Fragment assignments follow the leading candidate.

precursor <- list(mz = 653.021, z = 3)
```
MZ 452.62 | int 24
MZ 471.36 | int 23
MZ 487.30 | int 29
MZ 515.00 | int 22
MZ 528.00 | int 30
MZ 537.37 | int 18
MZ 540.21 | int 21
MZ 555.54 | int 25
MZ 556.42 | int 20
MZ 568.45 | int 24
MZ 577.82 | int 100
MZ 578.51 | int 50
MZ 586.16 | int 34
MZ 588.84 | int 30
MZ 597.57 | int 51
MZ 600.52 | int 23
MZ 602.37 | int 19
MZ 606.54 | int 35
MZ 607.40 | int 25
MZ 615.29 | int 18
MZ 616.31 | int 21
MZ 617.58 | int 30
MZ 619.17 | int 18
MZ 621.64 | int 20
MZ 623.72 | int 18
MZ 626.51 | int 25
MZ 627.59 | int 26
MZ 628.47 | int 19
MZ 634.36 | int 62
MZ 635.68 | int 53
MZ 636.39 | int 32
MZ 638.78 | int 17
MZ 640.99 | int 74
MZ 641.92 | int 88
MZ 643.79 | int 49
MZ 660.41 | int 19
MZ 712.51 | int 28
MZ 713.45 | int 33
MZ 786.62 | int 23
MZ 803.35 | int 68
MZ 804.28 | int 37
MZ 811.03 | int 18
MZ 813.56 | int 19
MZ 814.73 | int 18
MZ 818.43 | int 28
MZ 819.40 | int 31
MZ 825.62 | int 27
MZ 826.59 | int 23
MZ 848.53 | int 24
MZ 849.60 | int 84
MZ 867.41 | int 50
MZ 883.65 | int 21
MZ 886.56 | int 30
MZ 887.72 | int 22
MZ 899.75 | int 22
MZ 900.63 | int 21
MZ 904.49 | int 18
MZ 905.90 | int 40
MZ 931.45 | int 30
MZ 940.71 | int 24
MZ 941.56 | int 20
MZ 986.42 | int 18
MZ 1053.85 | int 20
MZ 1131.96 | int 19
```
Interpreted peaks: [(487.30, "y4"), (602.37, "y5 +D"), (803.35, "y8 +GSG"), (904.49, "y9 +T"), (623.72, "y12²⁺ +IDL"), (712.51, "b6"), (825.62, "b7 +I"), (577.82, "b10²⁺ +DLT"), (606.54, "b11²⁺ +G"), (849.60, "b16²⁺"), (905.90, "b17²⁺ +L"), (597.57, "b11-H2O²⁺"), (640.99, "b12-H2O²⁺"), (804.28, "y8 isotope")]
Suggested sequence: IQDIEIIDLTGSGDNILK, strong
PTMs: none | Theoretical neutral mass: 1956.0415 Da | Matched intensity: 31% | Bonds covered: 9 of 17

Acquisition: Organisms in this study: Bathymodiolus thermophilus and Bathymodiolus azoricus. Recorded for this sample: material: gill tissue. The protein sample was treated with trypsin for digestion. Fragment tolerance: 0.5 m/z.